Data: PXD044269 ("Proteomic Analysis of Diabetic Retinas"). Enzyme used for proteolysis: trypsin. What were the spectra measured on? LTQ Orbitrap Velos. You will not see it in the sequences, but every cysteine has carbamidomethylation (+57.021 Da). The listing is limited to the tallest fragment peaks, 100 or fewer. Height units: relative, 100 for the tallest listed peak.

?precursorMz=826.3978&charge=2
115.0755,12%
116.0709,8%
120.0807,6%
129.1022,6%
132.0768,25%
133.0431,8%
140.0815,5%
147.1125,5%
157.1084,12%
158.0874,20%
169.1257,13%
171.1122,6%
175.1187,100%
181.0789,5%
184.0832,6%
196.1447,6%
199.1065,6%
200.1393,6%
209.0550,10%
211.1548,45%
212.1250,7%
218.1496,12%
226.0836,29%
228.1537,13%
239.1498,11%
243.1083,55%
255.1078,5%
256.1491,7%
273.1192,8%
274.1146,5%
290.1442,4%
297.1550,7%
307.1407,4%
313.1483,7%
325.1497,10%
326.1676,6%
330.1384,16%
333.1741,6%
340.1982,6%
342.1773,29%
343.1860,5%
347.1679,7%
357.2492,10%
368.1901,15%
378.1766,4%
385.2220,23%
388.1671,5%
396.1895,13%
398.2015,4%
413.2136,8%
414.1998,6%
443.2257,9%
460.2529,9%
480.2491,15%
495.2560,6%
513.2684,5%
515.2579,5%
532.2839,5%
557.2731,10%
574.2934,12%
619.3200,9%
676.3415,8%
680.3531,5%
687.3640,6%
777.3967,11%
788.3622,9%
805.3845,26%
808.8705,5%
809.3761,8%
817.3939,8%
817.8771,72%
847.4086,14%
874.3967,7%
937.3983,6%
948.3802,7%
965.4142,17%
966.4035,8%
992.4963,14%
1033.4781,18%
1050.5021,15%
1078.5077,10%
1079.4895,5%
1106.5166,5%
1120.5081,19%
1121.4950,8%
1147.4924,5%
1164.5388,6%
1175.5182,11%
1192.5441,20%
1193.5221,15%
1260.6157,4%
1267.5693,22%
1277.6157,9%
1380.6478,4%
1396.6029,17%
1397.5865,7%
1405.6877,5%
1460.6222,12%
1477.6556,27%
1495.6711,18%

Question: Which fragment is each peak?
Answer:
- 120.0807: immonium F
- 133.0431: immonium C(cam)
- 157.1084: y1-H2O
- 171.1122: int(LG)
- 175.1187: y1
- 239.1498: b2-NH3
- 273.1192: y2-NH3
- 290.1442: y2
- 330.1384: y3-NH3
- 347.1679: y3
- 368.1901: b3-NH3
- 385.2220: b3
- 388.1671: int(CLN)
- 443.2257: y4-NH3
- 460.2529: y4
- 515.2579: b4-NH3
- 532.2839: b4
- 557.2731: y5-NH3
- 574.2934: y5
- 619.3200: b5
- 676.3415: b6
- 788.3622: b7-NH3
- 805.3845: b7
- 817.3939: parent-H2O^2
- 817.8771: parent-NH3^2
- 847.4086: y7
- 948.3802: b8-NH3
- 965.4142: b8
- 1033.4781: y9
- 1050.5021: a9
- 1078.5077: b9
- 1120.5081: y10
- 1164.5388: a10
- 1175.5182: b10-NH3
- 1192.5441: b10
- 1267.5693: y11
- 1396.6029: y12
- 1460.6222: b13-NH3
- 1477.6556: b13
- 1495.6711: y13

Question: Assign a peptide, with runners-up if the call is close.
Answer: {"RVEFSGECLNLGDR": 0.99}

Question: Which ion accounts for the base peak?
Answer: Peak at m/z 175.1187, assigned y1: the last residue (R), charge 1+.